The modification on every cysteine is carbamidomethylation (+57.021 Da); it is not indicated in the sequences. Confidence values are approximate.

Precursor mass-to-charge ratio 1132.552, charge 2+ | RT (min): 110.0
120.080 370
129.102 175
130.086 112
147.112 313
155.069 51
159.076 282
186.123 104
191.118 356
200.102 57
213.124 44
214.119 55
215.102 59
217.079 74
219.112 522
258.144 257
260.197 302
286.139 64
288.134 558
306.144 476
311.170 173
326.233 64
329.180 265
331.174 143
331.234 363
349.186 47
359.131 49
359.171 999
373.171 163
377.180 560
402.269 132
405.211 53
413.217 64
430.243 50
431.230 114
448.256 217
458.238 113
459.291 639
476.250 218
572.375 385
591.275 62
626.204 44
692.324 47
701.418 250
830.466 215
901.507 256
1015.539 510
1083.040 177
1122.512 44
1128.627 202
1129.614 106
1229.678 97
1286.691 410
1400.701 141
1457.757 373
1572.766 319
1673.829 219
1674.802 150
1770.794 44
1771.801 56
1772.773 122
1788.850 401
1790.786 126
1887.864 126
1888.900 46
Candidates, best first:
  AFSAVDTDGNGTINAQ[Deamidated]ELGAALK (near certain)
Molecular formula: C96H154N26O37
Calculated mass: 2263.0968 Da
Explained intensity: 81%
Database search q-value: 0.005
Protein's organism: Homo sapiens
Precursor neutral mass: 2263.089 Da
Stretches of unproven order: A1-F2, G9-N10, N14-A15
Assigned peaks:
| m/z | ion |
|---|---|
| 359.171 | b4-H2O+ |
| 459.291 | y5+ |
| 377.180 | b4+ |
| 288.134 | b3-H2O+ |
| 219.112 | b2+ |
| 1015.539 | y10+ |
| 306.144 | b3+ |
| 1286.691 | y13+ |
| 1788.850 | y18+ |
| 572.375 | y6+ |
| 1457.757 | y15+ |
| 120.080 | immonium F |
| 331.234 | y3+ |
| 191.118 | a2+ |
| 147.112 | y1+ |
| 260.197 | y2+ |
| 159.076 | int. SA |
| 329.180 | int. TIN |
| 258.144 | int. SAV |
| 701.418 | y7+ |
| 1673.829 | y17+ |
| 476.250 | b5+ |
| 448.256 | a5+ |
| 830.466 | y8+ |
| 1128.627 | y11+ |
| 129.102 | y1-H2O+ |
| 311.170 | int. TIN-H2O |
| 373.171 | int. SAVD |
| 402.269 | y4+ |
| 458.238 | b5-H2O+ |
| 130.086 | y1-NH3+ |
| 1229.678 | y12+ |
| 286.139 | int. AVD |
| 591.275 | b6+ |
| 215.102 | int. VD |
| 200.102 | int. GAA |
| 405.211 | int. FSAV |
| 349.186 | a4+ |
| 692.324 | b7+ |

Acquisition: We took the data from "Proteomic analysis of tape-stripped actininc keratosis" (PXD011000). Taxon: Homo sapiens. The sample: material: tape-stripped skin stratum corneum; clinical group: normal skin. Digest: trypsin. Setup: Q Exactive, HCD.